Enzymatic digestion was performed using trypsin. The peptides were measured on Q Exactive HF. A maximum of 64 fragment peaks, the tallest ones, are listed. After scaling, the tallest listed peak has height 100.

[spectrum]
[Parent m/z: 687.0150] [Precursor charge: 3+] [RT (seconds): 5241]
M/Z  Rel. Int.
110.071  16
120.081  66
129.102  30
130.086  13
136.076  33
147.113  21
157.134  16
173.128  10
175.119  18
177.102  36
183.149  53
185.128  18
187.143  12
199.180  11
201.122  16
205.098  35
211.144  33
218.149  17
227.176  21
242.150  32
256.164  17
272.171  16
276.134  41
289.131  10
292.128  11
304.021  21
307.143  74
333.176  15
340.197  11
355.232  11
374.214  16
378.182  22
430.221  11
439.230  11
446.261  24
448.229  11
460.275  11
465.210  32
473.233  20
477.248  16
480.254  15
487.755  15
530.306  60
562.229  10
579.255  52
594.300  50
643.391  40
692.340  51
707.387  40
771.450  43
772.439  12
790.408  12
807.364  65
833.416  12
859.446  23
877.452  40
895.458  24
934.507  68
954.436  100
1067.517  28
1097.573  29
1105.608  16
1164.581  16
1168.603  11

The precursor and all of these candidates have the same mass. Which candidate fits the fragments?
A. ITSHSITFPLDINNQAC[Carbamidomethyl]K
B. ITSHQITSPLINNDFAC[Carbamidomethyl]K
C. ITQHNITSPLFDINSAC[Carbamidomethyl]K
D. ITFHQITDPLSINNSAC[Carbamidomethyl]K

It's C: ITQHNITSPLFDINSAC[Carbamidomethyl]K. Matches among the b and y ions: 4 for A, 4 for B, 16 for C and 5 for D.

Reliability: very high, 99%
Ion assignments:
954.436	y8
307.143	y2
120.081	immonium F
807.364	y7
183.149	internal PL-CO
579.255	y5
692.340	y6
594.300	b5
707.387	b6
877.452	b8-H2O
211.144	internal PL
465.210	y4
129.102	y1-H2O
1067.517	y9
895.458	b8
378.182	y3
147.113	y1
1105.608	b10
1164.581	y10
110.071	immonium H
487.755	b9-H2O 2+
480.254	b4
130.086	y1-NH3
187.143	a2
448.229	b8 2+
439.230	b8-H2O 2+
562.229	y5-NH3
289.131	y2-H2O
Probable co-eluting peptide: GFAYYQIGVAQR, 2+, precursor 686.85. Ions: y1 175.119, b2 205.098, b3 276.134, y3 374.214, y5 530.306, y6 643.391, y7 771.450, y8 934.507, y9 1097.573, y10 1168.603